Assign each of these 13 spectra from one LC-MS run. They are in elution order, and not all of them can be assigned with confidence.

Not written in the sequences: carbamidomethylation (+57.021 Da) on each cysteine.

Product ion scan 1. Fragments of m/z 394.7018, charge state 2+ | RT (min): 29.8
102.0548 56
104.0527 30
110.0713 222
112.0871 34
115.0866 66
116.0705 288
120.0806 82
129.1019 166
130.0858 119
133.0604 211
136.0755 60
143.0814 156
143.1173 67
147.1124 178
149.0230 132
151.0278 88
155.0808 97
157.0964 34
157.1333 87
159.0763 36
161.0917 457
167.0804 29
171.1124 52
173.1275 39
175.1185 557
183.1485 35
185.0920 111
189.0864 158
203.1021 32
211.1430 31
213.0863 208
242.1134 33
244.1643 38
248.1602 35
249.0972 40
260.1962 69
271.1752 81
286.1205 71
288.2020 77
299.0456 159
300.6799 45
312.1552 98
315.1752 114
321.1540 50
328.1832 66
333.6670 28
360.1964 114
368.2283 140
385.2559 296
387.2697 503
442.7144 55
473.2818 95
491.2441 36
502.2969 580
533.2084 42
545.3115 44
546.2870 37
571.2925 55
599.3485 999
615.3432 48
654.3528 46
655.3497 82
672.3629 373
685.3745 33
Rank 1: DQGPMLK (85%)
Mass error: -1.0 ppm | Matched intensity: 7% | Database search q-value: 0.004
Fragment annotation:
- 104.0527: imm. M
- 129.1019: y1-H2O+
- 130.0858: y1-NH3+
- 147.1124: y1+
- 260.1962: y2+
- 545.3115: y5+

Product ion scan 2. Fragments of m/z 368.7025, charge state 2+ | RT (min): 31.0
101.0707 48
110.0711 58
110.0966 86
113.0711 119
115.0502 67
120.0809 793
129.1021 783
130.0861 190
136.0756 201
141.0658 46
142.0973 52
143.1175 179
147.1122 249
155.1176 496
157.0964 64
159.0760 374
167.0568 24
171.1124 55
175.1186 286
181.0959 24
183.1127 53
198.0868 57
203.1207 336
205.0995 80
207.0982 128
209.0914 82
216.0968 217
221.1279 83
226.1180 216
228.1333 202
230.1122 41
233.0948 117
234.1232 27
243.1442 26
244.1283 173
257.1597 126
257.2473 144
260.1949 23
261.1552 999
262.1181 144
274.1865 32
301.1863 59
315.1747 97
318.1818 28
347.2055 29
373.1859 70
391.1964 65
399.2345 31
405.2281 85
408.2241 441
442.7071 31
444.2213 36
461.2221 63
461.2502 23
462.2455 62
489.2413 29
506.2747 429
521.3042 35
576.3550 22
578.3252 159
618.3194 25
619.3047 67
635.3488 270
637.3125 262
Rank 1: TGGIFNK (99%)
Mass error: -1.5 ppm | Matched intensity: 56% | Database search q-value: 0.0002
Fragment annotation:
- 115.0502: GG internal
- 120.0809: imm. F
- 129.1021: y1-H2O+
- 130.0861: y1-NH3+
- 141.0658: b2-H2O+
- 143.1175: GI-CO internal
- 147.1122: y1+
- 159.0760: b2+
- 171.1124: GI internal
- 198.0868: b3-H2O+
- 216.0968: b3+
- 228.1333: GGI internal
- 234.1232: FN-CO internal
- 243.1442: y2-H2O+
- 244.1283: y2-NH3+
- 261.1552: y2+
- 262.1181: FN internal
- 318.1818: y6++
- 391.1964: y3-NH3+
- 408.2241: y3+
- 521.3042: y4+
- 578.3252: y5+
- 618.3194: y6-NH3+
- 635.3488: y6+

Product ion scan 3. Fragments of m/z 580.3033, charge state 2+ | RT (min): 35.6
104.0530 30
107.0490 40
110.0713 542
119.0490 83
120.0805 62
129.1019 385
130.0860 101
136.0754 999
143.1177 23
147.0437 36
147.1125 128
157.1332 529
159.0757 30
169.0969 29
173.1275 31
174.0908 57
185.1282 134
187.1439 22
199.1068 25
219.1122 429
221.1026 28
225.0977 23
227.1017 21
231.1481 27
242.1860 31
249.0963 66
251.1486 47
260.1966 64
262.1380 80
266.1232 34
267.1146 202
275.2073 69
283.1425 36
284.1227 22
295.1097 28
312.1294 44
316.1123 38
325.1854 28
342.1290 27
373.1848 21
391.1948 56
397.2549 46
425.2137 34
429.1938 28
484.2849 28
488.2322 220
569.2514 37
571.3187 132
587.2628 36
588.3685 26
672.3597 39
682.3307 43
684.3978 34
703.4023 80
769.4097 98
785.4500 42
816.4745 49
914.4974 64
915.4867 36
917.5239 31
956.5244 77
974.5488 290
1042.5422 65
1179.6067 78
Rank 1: KFDPALPEDK (90%)
Mass error: -0.0 ppm | Matched intensity: 19% | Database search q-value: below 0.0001
Fragment annotation:
- 120.0805: imm. F
- 129.1019: y1-H2O+
- 130.0860: y1-NH3+
- 147.1125: y1+
- 262.1380: y2+
- 373.1848: b3-H2O+
- 391.1948: b3+
- 488.2322: y4+
- 672.3597: b6+
- 769.4097: b7+
Probable second peptide in the scan: AIGTLDEAIKK/2 at m/z 579.84, with b2+ 185.1282, y2+ 275.2073, y5+ 588.3685, y7+ 816.4745, y8+ 917.5239, y9+ 974.5488

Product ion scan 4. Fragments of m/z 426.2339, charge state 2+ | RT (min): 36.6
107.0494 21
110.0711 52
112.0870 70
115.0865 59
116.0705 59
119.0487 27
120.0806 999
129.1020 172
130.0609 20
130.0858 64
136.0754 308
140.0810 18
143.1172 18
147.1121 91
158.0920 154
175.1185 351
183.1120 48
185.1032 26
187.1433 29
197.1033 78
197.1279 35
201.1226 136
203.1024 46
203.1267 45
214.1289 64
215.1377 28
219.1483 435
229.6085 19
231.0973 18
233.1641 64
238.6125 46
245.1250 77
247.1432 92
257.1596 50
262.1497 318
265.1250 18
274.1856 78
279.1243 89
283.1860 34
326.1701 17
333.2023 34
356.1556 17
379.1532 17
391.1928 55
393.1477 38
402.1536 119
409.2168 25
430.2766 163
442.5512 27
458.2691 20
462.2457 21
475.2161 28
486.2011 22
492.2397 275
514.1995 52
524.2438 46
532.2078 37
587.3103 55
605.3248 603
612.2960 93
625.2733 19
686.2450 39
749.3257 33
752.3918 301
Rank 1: VFLTESR (99%)
Mass error: -1.9 ppm | Matched intensity: 61% | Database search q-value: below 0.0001
Fragment annotation:
- 112.0870: imm. R-NH3
- 120.0806: imm. F
- 158.0920: y1-NH3+
- 175.1185: y1+
- 187.1433: LT-CO internal
- 197.1279: LT-H2O internal
- 203.1024: TE-CO internal
- 215.1377: LT internal
- 219.1483: a2+
- 231.0973: TE internal
- 245.1250: y2-NH3+
- 247.1432: b2+
- 262.1497: y2+
- 391.1928: y3+
- 475.2161: y4-NH3+
- 492.2397: y4+
- 587.3103: y5-H2O+
- 605.3248: y5+
- 752.3918: y6+

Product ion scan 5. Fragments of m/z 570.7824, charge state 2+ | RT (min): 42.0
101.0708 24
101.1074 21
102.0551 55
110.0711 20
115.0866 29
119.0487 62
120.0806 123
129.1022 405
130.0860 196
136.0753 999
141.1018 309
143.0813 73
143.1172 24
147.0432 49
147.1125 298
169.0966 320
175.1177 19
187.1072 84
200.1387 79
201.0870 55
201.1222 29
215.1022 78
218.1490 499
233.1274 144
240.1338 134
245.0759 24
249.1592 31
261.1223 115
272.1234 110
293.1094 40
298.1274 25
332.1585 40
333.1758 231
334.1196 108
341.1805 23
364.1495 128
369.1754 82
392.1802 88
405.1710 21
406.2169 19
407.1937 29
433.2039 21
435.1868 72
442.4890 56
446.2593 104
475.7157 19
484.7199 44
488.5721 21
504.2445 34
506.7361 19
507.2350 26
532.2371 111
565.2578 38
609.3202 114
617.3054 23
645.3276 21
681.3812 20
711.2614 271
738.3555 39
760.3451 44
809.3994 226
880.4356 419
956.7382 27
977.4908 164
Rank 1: YPAAEYIDAK (99%)
Mass error: +0.3 ppm | Matched intensity: 80% | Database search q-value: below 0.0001
Fragment annotation:
- 101.1074: imm. K
- 102.0551: imm. E
- 115.0866: AA-CO internal
- 129.1022: y1-H2O+
- 130.0860: y1-NH3+
- 136.0753: imm. Y
- 141.1018: PA-CO internal
- 143.0813: AA internal
- 147.1125: y1+
- 169.0966: PA internal
- 200.1387: y2-H2O+
- 201.0870: AE internal
- 201.1222: y2-NH3+
- 218.1490: y2+
- 233.1274: a2+
- 240.1338: PAA internal
- 261.1223: b2+
- 272.1234: AAE internal
- 293.1094: EY internal
- 332.1585: b3+
- 333.1758: y3+
- 364.1495: AEY internal
- 369.1754: PAAE internal
- 392.1802: YID internal
- 435.1868: AAEY internal
- 446.2593: y4+
- 504.2445: a5+
- 532.2371: b5+
- 609.3202: y5+
- 809.3994: y7+
- 880.4356: y8+
- 977.4908: y9+

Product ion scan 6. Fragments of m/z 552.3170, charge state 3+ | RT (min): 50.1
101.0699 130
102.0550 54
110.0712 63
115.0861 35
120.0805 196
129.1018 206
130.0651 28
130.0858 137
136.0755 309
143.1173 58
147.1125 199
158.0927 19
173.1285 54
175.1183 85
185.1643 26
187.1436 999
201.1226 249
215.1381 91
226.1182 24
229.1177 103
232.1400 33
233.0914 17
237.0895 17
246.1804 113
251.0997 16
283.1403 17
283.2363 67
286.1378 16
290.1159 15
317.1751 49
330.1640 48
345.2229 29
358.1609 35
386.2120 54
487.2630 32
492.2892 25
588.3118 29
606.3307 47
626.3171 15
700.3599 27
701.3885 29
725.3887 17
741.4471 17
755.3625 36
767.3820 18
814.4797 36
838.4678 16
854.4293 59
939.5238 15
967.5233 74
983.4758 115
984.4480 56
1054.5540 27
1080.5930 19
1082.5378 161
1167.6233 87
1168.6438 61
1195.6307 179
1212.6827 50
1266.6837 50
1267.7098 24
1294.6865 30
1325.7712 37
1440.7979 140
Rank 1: TIDIEVSRPGEVIVK (90%)
Mass error: -0.6 ppm | Matched intensity: 42% | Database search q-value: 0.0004
Fragment annotation:
- 102.0550: imm. E
- 129.1018: y1-H2O+
- 130.0858: y1-NH3+
- 147.1125: y1+
- 187.1436: a2+
- 215.1381: b2+
- 246.1804: y2+
- 286.1378: GEV internal
- 330.1640: b3+
- 358.1609: DIE internal
- 741.4471: y7+
- 1212.6827: y11+
- 1325.7712: y12+
- 1440.7979: y13+

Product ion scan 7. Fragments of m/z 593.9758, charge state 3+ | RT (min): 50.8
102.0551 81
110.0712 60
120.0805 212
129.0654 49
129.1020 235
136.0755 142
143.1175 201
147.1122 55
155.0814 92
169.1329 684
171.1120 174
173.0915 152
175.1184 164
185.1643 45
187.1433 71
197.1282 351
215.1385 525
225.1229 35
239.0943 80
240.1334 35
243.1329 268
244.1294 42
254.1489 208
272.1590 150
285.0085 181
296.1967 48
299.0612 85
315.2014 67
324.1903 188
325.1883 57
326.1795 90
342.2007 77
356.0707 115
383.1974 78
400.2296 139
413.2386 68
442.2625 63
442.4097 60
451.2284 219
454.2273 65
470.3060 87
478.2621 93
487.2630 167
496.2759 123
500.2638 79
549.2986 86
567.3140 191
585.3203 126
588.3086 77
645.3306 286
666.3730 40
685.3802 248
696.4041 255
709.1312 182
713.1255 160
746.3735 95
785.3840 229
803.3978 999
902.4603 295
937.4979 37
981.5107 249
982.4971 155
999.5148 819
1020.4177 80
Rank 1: unassigned
Part of the spectrum fits: EIVATAVVPVGTGTSGPAR/3 at m/z 594.66, with y1+ 175.1184, b2+ 243.1329, b3+ 342.2007, y4+ 400.2296, b4+ 413.2386, y5+ 487.2630, b6+ 585.3203, y6+ 588.3086, y7+ 645.3306, y9+ 803.3978

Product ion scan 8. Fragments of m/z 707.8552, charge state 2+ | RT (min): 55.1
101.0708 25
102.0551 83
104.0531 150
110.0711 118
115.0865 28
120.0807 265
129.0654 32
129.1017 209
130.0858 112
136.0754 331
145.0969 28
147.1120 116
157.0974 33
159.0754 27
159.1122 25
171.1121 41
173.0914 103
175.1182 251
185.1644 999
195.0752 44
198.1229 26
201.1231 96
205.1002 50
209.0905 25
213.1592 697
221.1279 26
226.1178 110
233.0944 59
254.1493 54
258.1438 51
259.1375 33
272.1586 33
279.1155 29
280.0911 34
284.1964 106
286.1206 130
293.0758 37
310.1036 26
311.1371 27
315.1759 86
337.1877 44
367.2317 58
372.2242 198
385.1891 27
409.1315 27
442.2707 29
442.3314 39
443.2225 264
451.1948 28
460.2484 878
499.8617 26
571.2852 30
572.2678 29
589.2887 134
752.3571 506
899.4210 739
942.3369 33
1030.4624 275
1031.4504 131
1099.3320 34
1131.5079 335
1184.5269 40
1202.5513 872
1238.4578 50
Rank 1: IVATMFYEPSTR (99%)
Mass error: -0.3 ppm | Matched intensity: 78% | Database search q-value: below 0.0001
Fragment annotation:
- 102.0551: imm. E
- 104.0531: imm. M
- 120.0807: imm. F
- 136.0754: imm. Y
- 145.0969: AT-CO internal
- 171.1121: VA internal
- 173.0914: AT internal
- 175.1182: y1+
- 185.1644: a2+
- 205.1002: TM-CO internal
- 213.1592: b2+
- 233.0944: TM internal
- 254.1493: VAT-H2O internal
- 259.1375: y2-NH3+
- 272.1586: VAT internal
- 279.1155: MF internal
- 284.1964: b3+
- 311.1371: FY internal
- 367.2317: b4-H2O+
- 443.2225: y4-NH3+
- 460.2484: y4+
- 571.2852: y5-H2O+
- 572.2678: y5-NH3+
- 589.2887: y5+
- 752.3571: y6+
- 899.4210: y7+
- 1030.4624: y8+
- 1131.5079: y9+
- 1184.5269: y10-H2O+
- 1202.5513: y10+

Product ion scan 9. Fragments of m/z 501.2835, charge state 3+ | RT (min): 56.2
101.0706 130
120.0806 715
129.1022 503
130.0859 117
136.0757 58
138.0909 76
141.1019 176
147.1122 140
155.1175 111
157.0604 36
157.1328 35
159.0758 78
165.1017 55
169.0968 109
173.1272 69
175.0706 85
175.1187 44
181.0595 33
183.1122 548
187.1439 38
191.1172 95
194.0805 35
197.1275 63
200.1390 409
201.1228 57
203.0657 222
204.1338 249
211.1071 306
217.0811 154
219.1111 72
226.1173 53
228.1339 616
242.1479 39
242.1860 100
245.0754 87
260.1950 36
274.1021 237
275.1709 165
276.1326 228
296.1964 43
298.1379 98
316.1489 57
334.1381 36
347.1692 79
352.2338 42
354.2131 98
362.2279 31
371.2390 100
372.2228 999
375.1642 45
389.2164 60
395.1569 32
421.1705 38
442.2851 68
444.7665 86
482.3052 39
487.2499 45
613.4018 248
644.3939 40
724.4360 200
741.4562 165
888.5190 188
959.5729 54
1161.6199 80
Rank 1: LNLSDAFQLKPAGK (99%)
Mass error: -0.9 ppm | Matched intensity: 87% | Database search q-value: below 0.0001
Fragment annotation:
- 101.0706: imm. Q
- 120.0806: imm. F
- 129.1022: y1-H2O+
- 130.0859: y1-NH3+
- 138.0909: y3++
- 141.1019: PA-CO internal
- 147.1122: y1+
- 169.0968: PA internal
- 173.1272: LS-CO internal
- 175.0706: SD-CO internal
- 183.1122: LS-H2O internal
- 191.1172: AF-CO internal
- 200.1390: a2+
- 201.1228: LS internal
- 203.0657: SD internal
- 204.1338: y2+
- 211.1071: b2-NH3+
- 219.1111: AF internal
- 226.1173: PAG internal
- 228.1339: b2+
- 242.1479: y5-NH3++
- 242.1860: LK internal
- 274.1021: SDA internal
- 275.1709: y3+
- 276.1326: FQ internal
- 298.1379: LSD-H2O internal
- 316.1489: LSD internal
- 334.1381: DAF internal
- 347.1692: AFQ internal
- 354.2131: y4-H2O+
- 371.2390: y7++
- 372.2228: y4+
- 389.2164: FQL internal
- 421.1705: SDAF internal
- 444.7665: y8++
- 613.4018: y6+
- 724.4360: y7-NH3+
- 741.4562: y7+
- 888.5190: y8+
- 959.5729: y9+
- 1161.6199: y11+

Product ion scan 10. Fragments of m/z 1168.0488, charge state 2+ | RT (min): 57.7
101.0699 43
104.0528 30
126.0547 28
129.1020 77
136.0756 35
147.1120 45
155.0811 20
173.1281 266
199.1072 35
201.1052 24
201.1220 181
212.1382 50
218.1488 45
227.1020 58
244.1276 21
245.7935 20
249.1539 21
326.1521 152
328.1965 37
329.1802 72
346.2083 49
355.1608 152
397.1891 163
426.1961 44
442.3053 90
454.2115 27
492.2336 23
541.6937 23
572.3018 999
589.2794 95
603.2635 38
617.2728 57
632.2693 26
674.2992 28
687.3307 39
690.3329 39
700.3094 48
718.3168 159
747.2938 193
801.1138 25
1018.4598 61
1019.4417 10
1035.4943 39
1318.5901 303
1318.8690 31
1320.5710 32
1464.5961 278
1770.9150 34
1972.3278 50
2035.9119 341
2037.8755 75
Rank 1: SIVPPMAGYTPGEGAGYDPEQAK (90%)
Mass error: -0.3 ppm | Matched intensity: 70% | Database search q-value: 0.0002
Fragment annotation:
- 101.0699: imm. Q
- 104.0528: imm. M
- 129.1020: y1-H2O+
- 136.0756: imm. Y
- 147.1120: y1+
- 155.0811: PG internal
- 173.1281: a2+
- 199.1072: TP internal
- 201.1220: b2+
- 218.1488: y2+
- 227.1020: PE internal
- 326.1521: PPM internal
- 328.1965: y3-H2O+
- 329.1802: y3-NH3+
- 346.2083: y3+
- 355.1608: PEQ internal
- 397.1891: PPMA internal
- 426.1961: PEQA internal
- 454.2115: PPMAG internal
- 572.3018: y5+
- 617.2728: PPMAGY internal
- 687.3307: y6+
- 1018.4598: y20++
- 1035.4943: y10+
- 1318.5901: y13+
- 2035.9119: y20+

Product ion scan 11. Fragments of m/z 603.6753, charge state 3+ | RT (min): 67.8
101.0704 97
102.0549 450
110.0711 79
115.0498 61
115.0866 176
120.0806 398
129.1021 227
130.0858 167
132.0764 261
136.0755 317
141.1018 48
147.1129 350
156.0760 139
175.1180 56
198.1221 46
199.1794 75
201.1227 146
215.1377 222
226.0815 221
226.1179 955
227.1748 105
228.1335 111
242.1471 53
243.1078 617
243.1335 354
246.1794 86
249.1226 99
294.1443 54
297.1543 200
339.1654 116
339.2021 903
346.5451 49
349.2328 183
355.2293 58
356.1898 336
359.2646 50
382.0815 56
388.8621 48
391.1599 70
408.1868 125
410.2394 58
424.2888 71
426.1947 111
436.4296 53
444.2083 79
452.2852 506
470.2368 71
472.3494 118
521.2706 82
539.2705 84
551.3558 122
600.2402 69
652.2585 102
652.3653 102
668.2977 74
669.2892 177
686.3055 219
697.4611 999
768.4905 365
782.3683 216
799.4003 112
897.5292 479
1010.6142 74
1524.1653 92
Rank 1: NQLNSEILEAPQLLVK (99%)
Mass error: -0.2 ppm | Matched intensity: 62% | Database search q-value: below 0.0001
Fragment annotation:
- 101.0704: imm. Q
- 102.0549: imm. E
- 129.1021: y1-H2O+
- 130.0858: y1-NH3+
- 147.1129: y1+
- 226.0815: b2-NH3+
- 243.1078: b2+
- 246.1794: y2+
- 297.1543: APQ internal
- 339.1654: b3-NH3+
- 339.2021: PQL internal
- 349.2328: y6++
- 356.1898: b3+
- 359.2646: y3+
- 410.2394: APQL internal
- 426.1947: EAPQ internal
- 444.2083: LNSE internal
- 452.2852: PQLL internal
- 470.2368: b4+
- 472.3494: y4+
- 551.3558: PQLLV internal
- 668.2977: b6-H2O+
- 669.2892: b6-NH3+
- 686.3055: b6+
- 697.4611: y6+
- 768.4905: y7+
- 782.3683: b7-NH3+
- 799.4003: b7+
- 897.5292: y8+
- 1010.6142: y9+

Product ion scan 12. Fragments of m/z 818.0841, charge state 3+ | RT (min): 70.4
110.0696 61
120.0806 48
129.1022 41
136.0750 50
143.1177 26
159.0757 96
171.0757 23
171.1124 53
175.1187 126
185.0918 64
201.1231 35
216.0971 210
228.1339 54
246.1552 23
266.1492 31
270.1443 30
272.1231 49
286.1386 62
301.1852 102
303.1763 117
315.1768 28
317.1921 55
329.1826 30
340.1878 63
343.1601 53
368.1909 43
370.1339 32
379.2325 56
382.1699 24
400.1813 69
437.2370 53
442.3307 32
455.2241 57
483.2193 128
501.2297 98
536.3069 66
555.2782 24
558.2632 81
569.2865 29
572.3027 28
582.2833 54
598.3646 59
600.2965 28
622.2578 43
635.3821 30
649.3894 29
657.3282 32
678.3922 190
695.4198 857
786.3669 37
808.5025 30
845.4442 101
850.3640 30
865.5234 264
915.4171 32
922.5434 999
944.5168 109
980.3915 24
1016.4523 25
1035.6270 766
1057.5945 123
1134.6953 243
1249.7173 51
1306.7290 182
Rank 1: SLAHPPLEVLITTTEEVGM(+15.99)DGAR (90%)
Mass error: -0.4 ppm | Matched intensity: 14% | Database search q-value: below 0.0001
Fragment annotation:
- 110.0696: imm. H
- 175.1187: y1+
- 201.1231: b2+
- 246.1552: y2+
- 303.1763: y3+
- 558.2632: y6-CH4SO+
- 622.2578: y6+
- 657.3282: y7-CH4SO+
- 786.3669: y8-CH4SO+
- 845.4442: b8+
- 850.3640: y8+
- 915.4171: y9-CH4SO+
- 944.5168: b9+
- 1057.5945: b10+

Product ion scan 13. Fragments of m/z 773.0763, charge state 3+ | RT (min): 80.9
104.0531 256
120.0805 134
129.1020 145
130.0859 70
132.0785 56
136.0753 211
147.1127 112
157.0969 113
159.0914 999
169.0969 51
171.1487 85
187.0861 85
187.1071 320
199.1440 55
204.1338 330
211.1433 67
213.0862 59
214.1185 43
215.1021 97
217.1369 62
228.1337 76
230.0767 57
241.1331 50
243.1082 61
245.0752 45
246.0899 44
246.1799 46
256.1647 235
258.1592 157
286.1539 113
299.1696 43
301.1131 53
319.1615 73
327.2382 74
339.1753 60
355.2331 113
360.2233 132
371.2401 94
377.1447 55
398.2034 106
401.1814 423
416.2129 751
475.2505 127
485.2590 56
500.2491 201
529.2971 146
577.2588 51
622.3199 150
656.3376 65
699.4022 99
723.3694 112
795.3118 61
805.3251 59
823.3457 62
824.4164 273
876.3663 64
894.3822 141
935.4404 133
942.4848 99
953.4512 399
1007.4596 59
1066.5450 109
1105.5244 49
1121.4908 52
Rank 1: unassigned

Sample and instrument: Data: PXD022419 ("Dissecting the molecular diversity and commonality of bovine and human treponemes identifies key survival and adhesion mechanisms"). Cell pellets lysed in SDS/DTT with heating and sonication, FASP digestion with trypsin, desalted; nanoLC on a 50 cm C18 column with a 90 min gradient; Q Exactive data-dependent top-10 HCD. The sample: material: cell pellet. Peptides were generated by digestion with trypsin. Analysis was carried out on Q Exactive.